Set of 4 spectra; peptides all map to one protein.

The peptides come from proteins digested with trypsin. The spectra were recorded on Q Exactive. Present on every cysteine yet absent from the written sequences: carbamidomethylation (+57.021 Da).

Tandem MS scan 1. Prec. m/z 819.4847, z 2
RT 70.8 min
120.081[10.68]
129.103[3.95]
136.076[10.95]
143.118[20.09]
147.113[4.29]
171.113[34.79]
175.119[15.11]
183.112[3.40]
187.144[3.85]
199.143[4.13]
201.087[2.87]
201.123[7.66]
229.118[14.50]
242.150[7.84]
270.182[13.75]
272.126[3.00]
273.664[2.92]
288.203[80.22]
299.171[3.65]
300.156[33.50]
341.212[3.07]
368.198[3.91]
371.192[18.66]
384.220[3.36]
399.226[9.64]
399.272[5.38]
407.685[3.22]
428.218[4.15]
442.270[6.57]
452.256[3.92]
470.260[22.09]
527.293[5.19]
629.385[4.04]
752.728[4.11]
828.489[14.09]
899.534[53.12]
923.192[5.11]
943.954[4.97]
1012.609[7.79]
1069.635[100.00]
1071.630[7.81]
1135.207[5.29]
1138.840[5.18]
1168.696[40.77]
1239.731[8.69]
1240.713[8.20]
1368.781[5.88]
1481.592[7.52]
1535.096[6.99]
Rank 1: AVVEAVGIAAQLIDLR 99%
Ions assigned: a2 143.118, b2 171.113, y1 175.119, int(VV) 199.143, int(EA) 201.087, int(VE-CO) 201.123, int(VE) 229.118, int(QL) 242.150, b3 270.182, y2 288.203, int(VEA) 300.156, b4 399.226, b5-H2O 452.256, b5 470.260, y7 828.489, y8 899.534, y9 1012.609, y10 1069.635, y11 1168.696, y12 1239.731, y13 1368.781

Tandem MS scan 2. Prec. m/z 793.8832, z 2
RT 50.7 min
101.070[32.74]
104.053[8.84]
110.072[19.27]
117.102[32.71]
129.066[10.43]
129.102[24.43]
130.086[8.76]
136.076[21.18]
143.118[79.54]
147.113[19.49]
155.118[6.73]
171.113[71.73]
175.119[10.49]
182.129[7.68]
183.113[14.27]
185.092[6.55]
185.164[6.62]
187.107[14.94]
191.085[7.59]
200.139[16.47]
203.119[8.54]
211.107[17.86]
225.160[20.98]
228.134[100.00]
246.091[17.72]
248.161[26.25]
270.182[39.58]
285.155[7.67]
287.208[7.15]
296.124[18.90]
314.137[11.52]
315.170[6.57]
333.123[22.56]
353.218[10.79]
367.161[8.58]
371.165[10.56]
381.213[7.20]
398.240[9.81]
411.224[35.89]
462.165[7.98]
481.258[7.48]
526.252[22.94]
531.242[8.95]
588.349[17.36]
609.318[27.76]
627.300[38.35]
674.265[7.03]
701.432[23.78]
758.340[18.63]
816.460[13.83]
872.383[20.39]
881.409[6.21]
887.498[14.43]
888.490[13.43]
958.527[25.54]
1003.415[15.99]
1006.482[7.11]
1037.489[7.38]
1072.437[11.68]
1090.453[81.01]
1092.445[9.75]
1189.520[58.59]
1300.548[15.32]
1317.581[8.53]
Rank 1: GIVQVSMNMTDYTK 99%
Ions assigned: Q immonium 101.070, M immonium 104.053, y1-H2O 129.102, y1-NH3 130.086, Y immonium 136.076, a2 143.118, y1 147.113, b2 171.113, int(VS) 187.107, int(VQ-CO) 200.139, int(VQ) 228.134, int(MN) 246.091, y2 248.161, b3 270.182, int(SMN) 333.123, b4-NH3 381.213, b4 398.240, y3 411.224, int(NMTD) 462.165, y4 526.252, y5 627.300, y6 758.340, y7 872.383, y8 1003.415, y9-H2O 1072.437, y9 1090.453, y10 1189.520, y11-NH3 1300.548, y11 1317.581
Probably mixed in: VMIHQPWGGVQGQAADITIQAR [z=3] - y1 175.119, b4 481.258, y5 588.349, b5 609.318, y6 701.432, y7 816.460, y8 887.498, y9 958.527

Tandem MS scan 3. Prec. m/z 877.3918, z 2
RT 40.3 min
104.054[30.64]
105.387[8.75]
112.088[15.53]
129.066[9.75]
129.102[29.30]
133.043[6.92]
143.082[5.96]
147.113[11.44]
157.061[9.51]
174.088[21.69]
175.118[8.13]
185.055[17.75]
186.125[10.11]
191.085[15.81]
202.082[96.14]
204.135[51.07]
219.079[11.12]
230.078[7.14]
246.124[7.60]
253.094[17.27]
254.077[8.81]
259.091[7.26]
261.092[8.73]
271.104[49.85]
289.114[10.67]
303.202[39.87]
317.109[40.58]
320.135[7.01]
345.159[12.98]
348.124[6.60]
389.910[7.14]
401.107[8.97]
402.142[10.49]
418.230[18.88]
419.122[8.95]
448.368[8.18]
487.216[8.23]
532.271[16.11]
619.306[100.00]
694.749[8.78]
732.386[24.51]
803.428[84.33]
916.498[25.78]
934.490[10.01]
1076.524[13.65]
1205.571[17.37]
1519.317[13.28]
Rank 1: NSSMEECIAISNDVGK 99%
Ions assigned: M immonium 104.054, y1-H2O 129.102, C(cam) immonium 133.043, y1 147.113, a2 174.088, b2-NH3 185.055, y2-H2O 186.125, int(SM-CO) 191.085, b2 202.082, y2 204.135, int(SM) 219.079, int(ND) 230.078, int(EE) 259.091, int(ME) 261.092, b3-H2O 271.104, b3 289.114, y3 303.202, int(SND) 317.109, int(CIA) 345.159, int(SME) 348.124, b4-H2O 402.142, y4 418.230, int(EEC) 419.122, y5 532.271, y6 619.306, y7 732.386, y8 803.428, y9 916.498, y10 1076.524, y11 1205.571

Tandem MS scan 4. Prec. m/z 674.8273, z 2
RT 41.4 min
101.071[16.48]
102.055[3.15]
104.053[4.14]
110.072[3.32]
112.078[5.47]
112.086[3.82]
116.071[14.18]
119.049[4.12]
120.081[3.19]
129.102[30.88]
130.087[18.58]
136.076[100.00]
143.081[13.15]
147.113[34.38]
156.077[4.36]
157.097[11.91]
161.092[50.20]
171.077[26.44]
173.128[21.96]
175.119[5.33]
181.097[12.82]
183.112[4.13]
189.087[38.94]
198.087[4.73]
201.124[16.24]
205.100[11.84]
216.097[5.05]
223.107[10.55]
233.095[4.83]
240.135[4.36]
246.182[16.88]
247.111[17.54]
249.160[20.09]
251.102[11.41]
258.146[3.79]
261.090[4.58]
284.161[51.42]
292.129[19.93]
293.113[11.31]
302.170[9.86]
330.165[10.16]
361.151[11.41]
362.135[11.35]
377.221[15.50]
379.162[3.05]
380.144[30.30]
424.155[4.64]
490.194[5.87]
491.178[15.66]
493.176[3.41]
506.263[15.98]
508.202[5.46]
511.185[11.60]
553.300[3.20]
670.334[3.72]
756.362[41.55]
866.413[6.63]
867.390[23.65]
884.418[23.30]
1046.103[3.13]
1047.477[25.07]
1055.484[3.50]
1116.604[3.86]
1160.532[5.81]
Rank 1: TSLYQSYEMVK 99%
Ions assigned: Q immonium 101.071, E immonium 102.055, M immonium 104.053, y1-H2O 129.102, y1-NH3 130.087, Y immonium 136.076, y1 147.113, a2 161.092, b2-H2O 171.077, int(SL-CO) 173.128, int(SL-H2O) 183.112, b2 189.087, int(QS-H2O) 198.087, int(SL) 201.124, int(QS) 216.097, int(SY-CO) 223.107, int(EM-CO) 233.095, y2 246.182, int(SY) 251.102, int(EM) 261.090, b3-H2O 284.161, int(YQ) 292.129, int(YE) 293.113, b3 302.170, int(YQS-H2O) 361.151, int(SYE-H2O) 362.135, y3 377.221, int(YQS) 379.162, int(SYE) 380.144, int(YEM) 424.155, y4 506.263, int(QSYE) 508.202, int(SYEM) 511.185, y6 756.362, y7-H2O 866.413, y7-NH3 867.390, y7 884.418, y8 1047.477

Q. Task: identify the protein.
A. glutamate formimidoyltransferase (TPE_0827, S5ZYW3, Treponema pedis).

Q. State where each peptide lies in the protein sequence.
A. AVVEAVGIAAQLIDLR (61-76), NSSMEECIAISNDVGK (98-113), GIVQVSMNMTDYTK (225-238), TSLYQSYEMVK (239-249).

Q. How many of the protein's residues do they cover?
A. The protein has 298 residues and they cover 57 of them (19%).